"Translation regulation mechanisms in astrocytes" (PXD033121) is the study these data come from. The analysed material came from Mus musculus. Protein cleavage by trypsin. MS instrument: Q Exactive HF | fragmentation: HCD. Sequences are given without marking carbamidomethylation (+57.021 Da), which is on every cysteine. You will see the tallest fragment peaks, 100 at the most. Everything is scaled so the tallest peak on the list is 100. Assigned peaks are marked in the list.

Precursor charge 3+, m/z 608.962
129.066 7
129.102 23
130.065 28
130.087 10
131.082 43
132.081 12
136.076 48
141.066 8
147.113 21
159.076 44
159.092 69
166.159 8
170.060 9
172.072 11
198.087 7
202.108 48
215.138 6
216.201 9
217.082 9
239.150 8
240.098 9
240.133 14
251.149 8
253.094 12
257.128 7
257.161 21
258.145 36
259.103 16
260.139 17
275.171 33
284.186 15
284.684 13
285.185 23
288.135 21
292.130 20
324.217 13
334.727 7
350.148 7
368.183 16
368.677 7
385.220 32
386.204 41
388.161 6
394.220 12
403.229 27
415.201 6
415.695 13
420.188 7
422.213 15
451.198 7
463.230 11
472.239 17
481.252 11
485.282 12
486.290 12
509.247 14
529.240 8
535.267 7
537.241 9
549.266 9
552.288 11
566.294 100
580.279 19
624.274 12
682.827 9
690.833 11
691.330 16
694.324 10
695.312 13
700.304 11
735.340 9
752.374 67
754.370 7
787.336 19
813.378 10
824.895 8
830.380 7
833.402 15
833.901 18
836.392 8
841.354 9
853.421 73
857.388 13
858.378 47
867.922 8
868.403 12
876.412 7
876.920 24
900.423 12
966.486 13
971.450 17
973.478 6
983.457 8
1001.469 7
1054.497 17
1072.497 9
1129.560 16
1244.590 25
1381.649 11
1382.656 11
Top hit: no confident match
Precursor neutral mass: 1823.864 Da